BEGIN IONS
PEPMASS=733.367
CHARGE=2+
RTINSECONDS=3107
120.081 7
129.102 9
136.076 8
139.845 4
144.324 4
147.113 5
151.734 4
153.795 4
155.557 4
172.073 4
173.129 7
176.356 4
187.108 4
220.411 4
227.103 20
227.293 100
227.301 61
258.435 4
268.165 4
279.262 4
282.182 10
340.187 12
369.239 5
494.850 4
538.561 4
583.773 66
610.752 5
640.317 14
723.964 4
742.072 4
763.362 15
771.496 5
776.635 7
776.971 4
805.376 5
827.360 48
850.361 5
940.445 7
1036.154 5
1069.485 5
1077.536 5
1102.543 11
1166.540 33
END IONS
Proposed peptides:
1. VSLPELP[+15.9949]GEYSMK	leaning
2. VSLPELPGEYSM[+15.9949]K	doubtful
Too few site-determining ions to place the modification firmly.
From protein: Alpha-2-macroglobulin (A2M, P01023); Residues: 1303-1315; Measured neutral mass: 1464.719 Da
Peak assignments, taking the likeliest candidate: 129.102: y1-H2O | 136.076: Y immonium | 147.113: y1 | 187.108: b2 | 282.182: b3-H2O | 340.187: internal LPE | 583.773: y10 2+ | 640.317: y11 2+ | 827.360: y7 | 940.445: y8 | 1069.485: y9 | 1166.540: y10

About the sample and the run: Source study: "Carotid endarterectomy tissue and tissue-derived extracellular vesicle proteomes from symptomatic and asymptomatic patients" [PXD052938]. The sample is from Homo sapiens. The protein sample was treated with trypsin for digestion. For these measurements the instrument was Orbitrap Exploris 480 and fragmentation was done by HCD.